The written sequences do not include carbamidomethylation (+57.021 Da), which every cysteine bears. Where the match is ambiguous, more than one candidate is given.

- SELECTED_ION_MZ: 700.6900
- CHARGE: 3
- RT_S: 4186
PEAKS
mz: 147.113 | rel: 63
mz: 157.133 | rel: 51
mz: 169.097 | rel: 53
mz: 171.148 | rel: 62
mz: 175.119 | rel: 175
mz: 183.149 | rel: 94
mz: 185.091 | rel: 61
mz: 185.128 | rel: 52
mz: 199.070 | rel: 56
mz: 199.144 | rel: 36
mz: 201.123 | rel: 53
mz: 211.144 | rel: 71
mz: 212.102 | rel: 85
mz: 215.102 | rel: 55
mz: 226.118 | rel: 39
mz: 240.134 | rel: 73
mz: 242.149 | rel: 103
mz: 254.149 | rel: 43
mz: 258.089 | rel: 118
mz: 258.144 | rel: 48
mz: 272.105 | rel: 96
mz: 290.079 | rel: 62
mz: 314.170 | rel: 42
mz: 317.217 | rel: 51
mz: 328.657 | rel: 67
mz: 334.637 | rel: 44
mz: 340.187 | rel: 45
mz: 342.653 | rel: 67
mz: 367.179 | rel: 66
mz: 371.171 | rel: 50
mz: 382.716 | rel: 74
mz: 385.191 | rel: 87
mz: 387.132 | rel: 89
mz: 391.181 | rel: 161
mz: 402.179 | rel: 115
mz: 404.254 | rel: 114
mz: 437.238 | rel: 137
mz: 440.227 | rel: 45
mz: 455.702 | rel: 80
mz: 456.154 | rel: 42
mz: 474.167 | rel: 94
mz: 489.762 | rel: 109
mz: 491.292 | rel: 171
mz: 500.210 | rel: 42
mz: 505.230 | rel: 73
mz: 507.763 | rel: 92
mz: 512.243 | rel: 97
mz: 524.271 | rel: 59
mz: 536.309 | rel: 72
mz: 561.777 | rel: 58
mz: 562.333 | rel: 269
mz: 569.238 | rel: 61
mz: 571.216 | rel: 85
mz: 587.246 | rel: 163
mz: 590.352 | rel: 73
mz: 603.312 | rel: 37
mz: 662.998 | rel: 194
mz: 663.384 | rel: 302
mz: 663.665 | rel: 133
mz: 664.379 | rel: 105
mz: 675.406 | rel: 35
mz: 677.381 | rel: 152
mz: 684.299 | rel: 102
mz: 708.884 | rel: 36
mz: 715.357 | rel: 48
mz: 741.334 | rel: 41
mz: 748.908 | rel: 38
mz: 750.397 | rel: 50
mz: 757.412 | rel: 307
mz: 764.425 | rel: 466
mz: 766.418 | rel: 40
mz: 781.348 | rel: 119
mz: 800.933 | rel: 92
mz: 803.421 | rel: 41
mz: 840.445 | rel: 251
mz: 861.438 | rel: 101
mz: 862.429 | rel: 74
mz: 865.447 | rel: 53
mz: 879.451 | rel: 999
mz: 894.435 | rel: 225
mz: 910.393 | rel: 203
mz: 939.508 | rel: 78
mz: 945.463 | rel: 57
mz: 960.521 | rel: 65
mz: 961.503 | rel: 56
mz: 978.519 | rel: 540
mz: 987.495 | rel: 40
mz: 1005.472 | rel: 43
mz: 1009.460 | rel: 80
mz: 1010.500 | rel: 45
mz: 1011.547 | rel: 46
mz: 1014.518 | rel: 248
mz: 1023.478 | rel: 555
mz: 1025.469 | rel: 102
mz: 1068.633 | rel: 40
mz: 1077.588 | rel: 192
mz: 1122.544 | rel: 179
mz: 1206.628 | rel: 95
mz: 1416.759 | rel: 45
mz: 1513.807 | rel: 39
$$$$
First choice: IPCESPPLEVVDTTASTKR (prob. 80%); or PICESPPLEVVDTTASTKR (prob. 20%)
Assignments for the leading candidate: 171.148 internal VV-CO | 175.119 y1 | 183.149 a2 | 185.091 internal SP | 199.144 internal VV | 211.144 b2 | 215.102 internal VD | 258.089 internal PC | 290.079 internal CE | 314.170 internal VVD | 340.187 internal PLE | 371.171 b3 | 382.716 y7^2 | 387.132 internal PCE | 404.254 y3 | 437.238 internal PPLE | 440.227 y8^2 | 474.167 internal PCES | 489.762 y9^2 | 491.292 y4 | 500.210 b4 | 536.309 internal PPLEV | 562.333 y5 | 569.238 b5-H2O | 571.216 internal PCESP | 587.246 b5 | 662.998 y18^3 | 663.384 y6 | 684.299 b6 | 708.884 y13^2 | 748.908 y14-NH3^2 | 757.412 y14^2 | 764.425 y7 | 781.348 b7 | 800.933 y15^2 | 861.438 y8-H2O | 862.429 y8-NH3 | 865.447 y16^2 | 879.451 y8 | 894.435 b8 | 945.463 y17^2 | 961.503 y9-NH3 | 978.519 y9 | 1005.472 b9-H2O | 1023.478 b9 | 1077.588 y10 | 1122.544 b10 | 1206.628 y11 | 1416.759 y13 | 1513.807 y14

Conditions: In terms of species, the sample is from Homo sapiens. Experimental condition: material: cultured cells; fraction: HILIC fraction 14. Peptides were produced with trypsin as the protease. Fragmented using HCD.